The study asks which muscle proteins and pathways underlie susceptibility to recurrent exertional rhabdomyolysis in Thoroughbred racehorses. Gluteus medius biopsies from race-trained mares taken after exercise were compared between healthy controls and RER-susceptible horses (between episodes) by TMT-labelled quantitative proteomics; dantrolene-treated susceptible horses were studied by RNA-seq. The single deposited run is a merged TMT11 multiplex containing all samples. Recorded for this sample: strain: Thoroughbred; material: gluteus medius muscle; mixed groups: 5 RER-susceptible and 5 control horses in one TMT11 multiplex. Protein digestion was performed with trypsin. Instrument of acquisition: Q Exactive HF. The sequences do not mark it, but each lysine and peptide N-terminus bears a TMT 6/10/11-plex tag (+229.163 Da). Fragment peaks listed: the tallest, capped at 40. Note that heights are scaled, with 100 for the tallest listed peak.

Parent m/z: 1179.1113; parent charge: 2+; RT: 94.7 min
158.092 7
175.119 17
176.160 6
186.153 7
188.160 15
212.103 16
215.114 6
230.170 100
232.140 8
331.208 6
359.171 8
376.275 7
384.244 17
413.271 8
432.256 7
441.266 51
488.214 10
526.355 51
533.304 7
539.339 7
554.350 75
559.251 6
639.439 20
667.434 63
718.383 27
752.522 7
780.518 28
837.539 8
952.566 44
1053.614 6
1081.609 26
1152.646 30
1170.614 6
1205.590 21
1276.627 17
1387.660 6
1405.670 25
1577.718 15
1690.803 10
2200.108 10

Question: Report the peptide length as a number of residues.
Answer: Length: 21 residues.

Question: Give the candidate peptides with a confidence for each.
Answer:
#1 PGGLLLGDEAPNFEANTTVGR | 99%

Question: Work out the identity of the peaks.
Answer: 175.12 [y1], 232.14 [y2], 331.21 [y3], 432.26 [y4], 533.30 [y5], 718.38 [y7], 1205.59 [y11], 1276.63 [y12], 1405.67 [y13], 1577.72 [y15], 1690.80 [y16], 384.24 [b2], 441.27 [b3], 554.35 [b4], 667.43 [b5], 780.52 [b6], 837.54 [b7], 952.57 [b8], 1081.61 [b9], 1152.65 [b10], 158.09 [y1-NH3], 215.11 [y2-NH3], 1387.66 [y13-H2O], 413.27 [a3], 526.36 [a4], 639.44 [a5], 752.52 [a6], 1053.61 [a9], 1170.61 [precursor-NH3^2], 212.10 [PN internal], 359.17 [PNF internal], 488.21 [PNFE internal], 559.25 [PNFEA internal], 230.17 [whole tag]